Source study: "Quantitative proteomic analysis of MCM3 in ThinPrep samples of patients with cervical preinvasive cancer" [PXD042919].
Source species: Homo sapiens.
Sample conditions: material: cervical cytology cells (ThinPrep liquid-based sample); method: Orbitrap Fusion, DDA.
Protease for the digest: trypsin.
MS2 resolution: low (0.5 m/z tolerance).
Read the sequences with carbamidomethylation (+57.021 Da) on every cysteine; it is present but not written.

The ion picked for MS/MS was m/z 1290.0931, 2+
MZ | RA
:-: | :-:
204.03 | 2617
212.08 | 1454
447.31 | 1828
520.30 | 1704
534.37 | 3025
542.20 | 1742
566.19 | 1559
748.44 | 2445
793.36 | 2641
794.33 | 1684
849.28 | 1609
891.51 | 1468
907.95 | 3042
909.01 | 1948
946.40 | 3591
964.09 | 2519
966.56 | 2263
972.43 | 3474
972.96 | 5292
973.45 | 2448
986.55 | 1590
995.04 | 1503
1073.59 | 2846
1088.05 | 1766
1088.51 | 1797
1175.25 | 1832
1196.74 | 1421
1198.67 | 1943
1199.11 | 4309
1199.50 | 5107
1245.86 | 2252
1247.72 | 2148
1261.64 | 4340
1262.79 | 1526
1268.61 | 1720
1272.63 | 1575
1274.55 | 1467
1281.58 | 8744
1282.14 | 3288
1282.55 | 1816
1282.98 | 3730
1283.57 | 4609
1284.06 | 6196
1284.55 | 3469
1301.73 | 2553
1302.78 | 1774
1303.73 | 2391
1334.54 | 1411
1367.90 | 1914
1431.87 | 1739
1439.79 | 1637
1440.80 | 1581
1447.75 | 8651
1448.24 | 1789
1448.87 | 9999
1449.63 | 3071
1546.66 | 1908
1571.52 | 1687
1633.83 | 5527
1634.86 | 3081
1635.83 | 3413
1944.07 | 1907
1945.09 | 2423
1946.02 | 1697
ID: MSGECAPNVSVSVSTSHTTISGGGSR(+14.02)
Confidence: 0.80
Neutral mass: 2578.172 Da
Fragment assignments: 1281.58 precursor-H2O++; 1447.75 y15; 1633.83 y17; 972.96 y20++; 1261.64 y13; 946.40 b9; 1634.86 y17 M+1; 534.37 y6; 1073.59 y11; 748.44 y8; 1945.09 y20 M+1; 1546.66 y16; 1944.07 y20; 447.31 y5; 1088.51 y22++; 986.55 y10; 1262.79 y13 M+1